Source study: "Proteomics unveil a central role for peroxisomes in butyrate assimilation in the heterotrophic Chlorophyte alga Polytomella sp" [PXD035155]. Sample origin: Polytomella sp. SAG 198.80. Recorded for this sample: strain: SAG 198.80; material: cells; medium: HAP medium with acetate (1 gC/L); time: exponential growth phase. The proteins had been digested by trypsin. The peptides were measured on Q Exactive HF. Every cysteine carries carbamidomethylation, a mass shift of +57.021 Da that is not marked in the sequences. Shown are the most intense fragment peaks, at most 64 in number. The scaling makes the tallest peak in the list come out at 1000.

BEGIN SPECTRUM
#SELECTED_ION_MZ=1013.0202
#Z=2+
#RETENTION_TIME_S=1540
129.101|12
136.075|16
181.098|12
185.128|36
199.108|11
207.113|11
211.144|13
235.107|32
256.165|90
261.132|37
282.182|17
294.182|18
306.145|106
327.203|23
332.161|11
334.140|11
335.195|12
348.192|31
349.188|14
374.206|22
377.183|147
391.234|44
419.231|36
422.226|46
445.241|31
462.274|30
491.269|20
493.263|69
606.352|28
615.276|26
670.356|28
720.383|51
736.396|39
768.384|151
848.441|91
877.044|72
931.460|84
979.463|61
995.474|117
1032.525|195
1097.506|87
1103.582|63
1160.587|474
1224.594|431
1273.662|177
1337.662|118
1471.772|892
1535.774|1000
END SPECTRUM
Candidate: IAAYAPTLGATM[+15.9949]QNIASSTK
Reliability: 0.99
Runners-up: none in contention
Mods: oxidation on M12 | Molecular formula: C87H145N23O30S | Precursor error: +0.5 ppm | Matched intensity: 80% | Bond coverage: 13 of 19 | Protein: Uncharacterized protein (PPAR00522_LOCUS11476, A0A7S0UXZ8) | Residues: 376-395 | Neutral mass: 2024.026 Da
Annotation: 1535.774 y(15), 1471.772 y(15)-CH4SO, 1160.587 y(12)-CH4SO, 1224.594 y(12), 768.384 y(15)^2, 377.183 int(AAYA), 1337.662 y(13), 995.474 y(9), 306.145 int(AAY), 848.441 y(8), 256.165 b(3), 493.263 y(5), 720.383 y(7), 422.226 y(4), 391.234 a(4), 736.396 y(15)-CH4SO^2, 185.128 b(2), 419.231 b(4), 235.107 int(AY), 670.356 b(7)-H2O, 606.352 y(6), 136.075 imm Y, 129.101 y(1)-H2O, 335.195 y(3), 181.098 int(PT-H2O), 199.108 int(PT), 207.113 int(AY-CO), 332.161 int(YAP)